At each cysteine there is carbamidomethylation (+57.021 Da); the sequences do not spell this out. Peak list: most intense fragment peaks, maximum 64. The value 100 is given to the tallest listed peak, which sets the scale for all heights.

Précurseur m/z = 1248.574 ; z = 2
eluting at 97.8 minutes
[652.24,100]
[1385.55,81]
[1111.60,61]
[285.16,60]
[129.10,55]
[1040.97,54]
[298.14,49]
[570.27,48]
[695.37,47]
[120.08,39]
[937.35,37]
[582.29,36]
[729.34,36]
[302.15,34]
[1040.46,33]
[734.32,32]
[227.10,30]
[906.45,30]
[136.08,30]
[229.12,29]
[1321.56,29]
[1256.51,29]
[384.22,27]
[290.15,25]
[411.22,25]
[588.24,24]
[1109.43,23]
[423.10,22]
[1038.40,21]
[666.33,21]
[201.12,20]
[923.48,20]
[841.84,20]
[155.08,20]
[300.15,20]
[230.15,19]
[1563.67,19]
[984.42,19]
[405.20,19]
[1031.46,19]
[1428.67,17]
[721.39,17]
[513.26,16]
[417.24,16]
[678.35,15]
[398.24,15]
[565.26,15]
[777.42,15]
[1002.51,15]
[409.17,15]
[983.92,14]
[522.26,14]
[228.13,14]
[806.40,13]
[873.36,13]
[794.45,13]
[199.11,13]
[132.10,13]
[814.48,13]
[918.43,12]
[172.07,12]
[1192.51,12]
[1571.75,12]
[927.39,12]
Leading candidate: TKM(ox)CDPGMTAFEPEALGNLVEGL (98%)
Chemical formula: C106H170N26O37S3 | Theoretical neutral mass: 2495.1382 Da | Explained intensity: 55% | Backbone bonds with an ion: 11 of 22 | Source protein: Calcium/calmodulin-dependent protein kinase type II subunit alpha (CAMK2A, Q9UQM7) | Position in protein: 370-392 | Precursor neutral mass: 2495.133 Da | Order taken from the database: T1-K2, M3-D5, P6-M8, P13-A15, L16-N18, V20-G22
Fragment matches: 120.08 -> imm(F), 132.10 -> y1, 230.15 -> b2, 285.16 -> int. LGN, 298.14 -> int. PEA, 300.15 -> y3-H2O, 384.22 -> int. GNLV, 398.24 -> int. LGNL, 411.22 -> int. PEAL, 417.24 -> y4, 423.10 -> int. M(ox)CD, 582.29 -> int. PEALGN, 588.24 -> b5-CH4SO, 652.24 -> b5, 841.84 -> b15(2+), 873.36 -> b8-CH4SO, 937.35 -> b8, 983.92 -> b18(2+), 984.42 -> b18(2+)+i, 1031.46 -> b19-H2O(2+), 1038.40 -> b9, 1040.46 -> b19(2+), 1040.97 -> b19(2+)+i, 1109.43 -> b10, 1111.60 -> y11, 1192.51 -> b11-CH4SO, 1256.51 -> b11, 1321.56 -> b12-CH4SO, 1385.55 -> b12

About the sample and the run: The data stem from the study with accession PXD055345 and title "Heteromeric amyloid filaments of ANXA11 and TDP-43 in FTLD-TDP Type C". Sampled organism(s): Homo sapiens. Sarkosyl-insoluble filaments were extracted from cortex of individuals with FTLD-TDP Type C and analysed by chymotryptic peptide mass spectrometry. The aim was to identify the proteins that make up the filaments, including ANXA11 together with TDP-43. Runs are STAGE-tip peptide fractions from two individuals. Conditions of this sample: material: prefrontal cortex, sarkosyl-insoluble filament extract; clinical group: FTLD-TDP type C; extract: sarkosyl-insoluble, chymotrypsin digest; fraction: 1. Proteins were cut into peptides with chymotrypsin. Acquisition details: instrument Q Exactive Plus, fragmentation HCD.